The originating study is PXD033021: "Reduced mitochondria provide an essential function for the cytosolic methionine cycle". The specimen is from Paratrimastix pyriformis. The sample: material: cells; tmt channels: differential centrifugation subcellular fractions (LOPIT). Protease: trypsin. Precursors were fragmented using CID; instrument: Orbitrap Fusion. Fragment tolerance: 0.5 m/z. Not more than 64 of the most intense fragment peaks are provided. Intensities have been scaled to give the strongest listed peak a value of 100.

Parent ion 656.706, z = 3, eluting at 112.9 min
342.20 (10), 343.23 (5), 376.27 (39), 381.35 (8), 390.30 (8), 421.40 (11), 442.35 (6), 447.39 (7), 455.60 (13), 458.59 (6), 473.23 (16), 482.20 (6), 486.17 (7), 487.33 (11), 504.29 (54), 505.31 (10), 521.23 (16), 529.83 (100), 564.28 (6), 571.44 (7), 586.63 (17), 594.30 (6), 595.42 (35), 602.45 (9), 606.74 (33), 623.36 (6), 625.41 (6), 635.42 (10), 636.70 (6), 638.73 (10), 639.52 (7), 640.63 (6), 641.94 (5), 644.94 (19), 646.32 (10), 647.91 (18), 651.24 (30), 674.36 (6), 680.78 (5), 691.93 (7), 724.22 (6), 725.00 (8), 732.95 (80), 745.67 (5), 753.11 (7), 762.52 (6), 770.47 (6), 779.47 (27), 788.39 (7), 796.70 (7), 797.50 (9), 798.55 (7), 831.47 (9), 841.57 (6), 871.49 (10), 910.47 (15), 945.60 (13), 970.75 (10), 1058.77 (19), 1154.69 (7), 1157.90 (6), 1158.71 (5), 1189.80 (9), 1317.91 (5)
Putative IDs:
1) (+229.16)-TGTLTQNLMQFQK(+229.16) [0.99]
Explained intensity: 49% | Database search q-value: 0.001 | Organism: Paratrimastix pyriformis | Residues the ladder does not order: T1-L4, T5-Q6, Q10-F11
Peaks accounted for: {"376.27": "y1", "504.29": "y2", "779.47": "y4", "390.30": "y4²⁺", "910.47": "y5", "602.45": "b4", "831.47": "b6", "945.60": "b7", "473.23": "b7²⁺", "529.83": "b8²⁺", "595.42": "b9²⁺", "732.95": "b11²⁺", "487.33": "y2-NH3", "762.52": "y4-NH3", "505.31": "y2 iso1"}